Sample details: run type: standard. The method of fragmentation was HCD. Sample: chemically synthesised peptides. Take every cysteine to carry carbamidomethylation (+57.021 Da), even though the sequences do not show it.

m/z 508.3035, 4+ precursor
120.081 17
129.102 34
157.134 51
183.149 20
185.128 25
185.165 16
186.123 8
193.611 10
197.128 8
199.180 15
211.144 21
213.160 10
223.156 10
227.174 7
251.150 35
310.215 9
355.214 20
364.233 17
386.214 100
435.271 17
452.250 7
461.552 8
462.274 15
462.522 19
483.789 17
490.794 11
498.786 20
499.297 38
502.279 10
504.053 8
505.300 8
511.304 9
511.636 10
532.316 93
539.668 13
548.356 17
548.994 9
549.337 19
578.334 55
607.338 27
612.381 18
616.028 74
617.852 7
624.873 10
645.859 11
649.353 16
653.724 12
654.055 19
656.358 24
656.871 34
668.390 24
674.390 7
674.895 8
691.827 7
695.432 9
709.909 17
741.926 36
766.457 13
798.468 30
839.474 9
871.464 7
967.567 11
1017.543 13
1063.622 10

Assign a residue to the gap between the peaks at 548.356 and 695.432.
The gap comes to 147.076. The residue that fits is phenylalanine (F), residue mass 147.068.

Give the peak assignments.
386.214 is y3+, 193.611 is y3++, 499.297 is y4+, 612.381 is y5+, 483.789 is y8++, 1063.622 is y9+, 532.316 is y9++, 355.214 is y9+++, 624.873 is y11++, 668.390 is y12++, 741.926 is y13++, 798.468 is y14++, 578.334 is y15+++, 616.028 is y16+++, 462.274 is y16++++, 653.724 is y17+++, 185.128 is b2+, 435.271 is b4+, 548.356 is b5+, 695.432 is b6+, 839.474 is b8+, 967.567 is b9+, 645.859 is b12++, 709.909 is b13++, 766.457 is b14++, 511.304 is b14+++, 548.994 is b15+++, 157.134 is a2+, 183.149 is internal LP-CO, 186.123 is internal GK, 199.180 is internal LL-CO, 211.144 is internal LP, 223.156 is internal LH-CO, 227.174 is internal LL, 251.150 is internal LH, 364.233 is internal LLH, 452.250 is internal KPPE, 120.081 is imm(F), 462.522 is y16++++ iso1, 511.636 is b14+++ iso1, 654.055 is y17+++ iso1

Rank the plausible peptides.
ALLHIFSGKPPEKLLPNR (firm)